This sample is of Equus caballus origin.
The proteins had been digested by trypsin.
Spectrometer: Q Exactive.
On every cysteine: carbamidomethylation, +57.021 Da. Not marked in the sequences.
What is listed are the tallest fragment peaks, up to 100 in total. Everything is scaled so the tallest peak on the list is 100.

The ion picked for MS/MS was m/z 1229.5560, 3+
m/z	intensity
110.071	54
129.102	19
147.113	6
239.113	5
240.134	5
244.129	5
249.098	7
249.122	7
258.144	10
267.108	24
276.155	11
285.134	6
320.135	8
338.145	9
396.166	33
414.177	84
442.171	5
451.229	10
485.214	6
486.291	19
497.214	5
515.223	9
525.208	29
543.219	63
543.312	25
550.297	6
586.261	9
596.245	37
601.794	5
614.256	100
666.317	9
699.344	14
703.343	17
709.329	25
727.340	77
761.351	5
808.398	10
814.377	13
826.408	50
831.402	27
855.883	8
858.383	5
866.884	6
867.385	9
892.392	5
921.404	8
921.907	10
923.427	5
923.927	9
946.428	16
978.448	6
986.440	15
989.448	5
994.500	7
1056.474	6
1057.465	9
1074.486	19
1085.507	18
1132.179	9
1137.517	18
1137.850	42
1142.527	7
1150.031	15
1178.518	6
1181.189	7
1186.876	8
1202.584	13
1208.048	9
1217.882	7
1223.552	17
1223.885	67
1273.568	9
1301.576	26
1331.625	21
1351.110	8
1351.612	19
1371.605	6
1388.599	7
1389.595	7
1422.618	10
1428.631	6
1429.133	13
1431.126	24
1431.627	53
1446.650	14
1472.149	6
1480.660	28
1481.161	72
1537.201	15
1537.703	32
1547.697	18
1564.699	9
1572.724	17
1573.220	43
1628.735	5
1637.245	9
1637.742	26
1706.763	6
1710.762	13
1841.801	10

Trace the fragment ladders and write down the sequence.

Converting the precursor at m/z 1229.5560 (3+) to neutral mass gives 3685.646 Da.

The y-ion series, read from the C-terminus, with a start of 19.018 (water plus a proton):
y1 147.113: +128.095 = K
y2 276.155: +129.042 = E
y4 486.291: +210.136 = a gap that fits L/I + P (order open)
y5 543.312: +57.021 = G
y6 703.343: +160.031 = C(+57.02)
y7 831.402: +128.059 = Q
y8 946.428: +115.026 = D
y9 1074.486: +128.058 = Q
y10 1202.584: +128.098 = K
y11 1331.625: +129.041 = E
y12 1446.650: +115.025 = D
y13 1547.697: +101.047 = T
y14 1710.762: +163.065 = Y
y15 1841.801: +131.039 = M
What is left from the last y ion to MH+: 1844.85 = a gap that this step does not resolve

b ions, from the N-terminus, starting at a proton (1.007):
b? 414.177: +413.170 = a gap that this step does not resolve
b? 543.219: +129.042 = E
b? 614.256: +71.037 = A
b? 727.340: +113.084 = L/I
b? 826.408: +99.068 = V
b? 986.440: +160.032 = C(+57.02)
b? 1085.507: +99.067 = V
b? 1142.527: +57.020 = G
b? 1273.568: +131.041 = M
b? 1388.599: +115.031 = D

Between the cleavages of b 1388.599 and y 1841.801, by the precursor mass: 457.26 = a gap that this step does not resolve

Putting the steps together: [gap 413.170]EALVCVGMD[gap 457.26]MYTDEKQDQCG[gap 210.136]EK. This is not a full sequence. L stands for leucine or isoleucine, which have the same mass.

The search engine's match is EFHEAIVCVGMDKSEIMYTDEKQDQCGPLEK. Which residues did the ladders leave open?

413.170 = EFH (calculated 413.170)
457.26 = KSEI (calculated 457.254)
210.136 = PL (calculated 210.137)
Total: 3685.641 Da calculated, 3685.646 Da from the precursor.

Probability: 98%
Peak annotations:
110.071: immonium H
129.102: y1-H2O
147.113: y1
239.113: int HE-CO
244.129: int DK
249.098: int HE-H2O
249.122: a2
258.144: y2-H2O
267.108: int HE
276.155: y2
285.134: int FH
320.135: int HEA-H2O
338.145: int HEA
396.166: b3-H2O
414.177: b3
451.229: int HEAI
485.214: int FHEA
486.291: y4
515.223: a4
525.208: b4-H2O
543.219: b4
543.312: y5
586.261: a5
596.245: b5-H2O
601.794: y10++
614.256: b5
666.317: y11++
699.344: a6
703.343: y6
709.329: b6-H2O
727.340: b6
808.398: b7-H2O
814.377: y7-NH3
826.408: b7
831.402: y7
855.883: y14++
866.884: b15++
867.385: b15++ M+1
921.404: y15++
921.907: y15++ M+1
923.427: b16++
923.927: b16++ M+1
946.428: y8
986.440: b8
1056.474: y9-H2O
1057.465: y9-NH3
1074.486: y9
1085.507: b9
1137.517: y29+++
1137.850: y29+++ M+1
1142.527: b10
1150.031: y19++
1178.518: b20++
1202.584: y10
1223.552: prec-H2O+++
1223.885: prec-NH3+++
1273.568: b11
1301.576: y22++
1331.625: y11
1351.110: y23++
1351.612: y23++ M+1
1388.599: b12
1389.595: b12 M+1
1422.618: y24-NH3++
1428.631: b24++
1429.133: b24++ M+1
1431.126: y24++
1431.627: y24++ M+1
1446.650: y12
1472.149: y25-NH3++
1480.660: y25++
1481.161: y25++ M+1
1537.201: y26++
1537.703: y26++ M+1
1547.697: y13
1572.724: y27++
1573.220: y27++ M+1
1628.735: y28-NH3++
1637.245: y28++
1637.742: y28++ M+1
1710.762: y14
1841.801: y15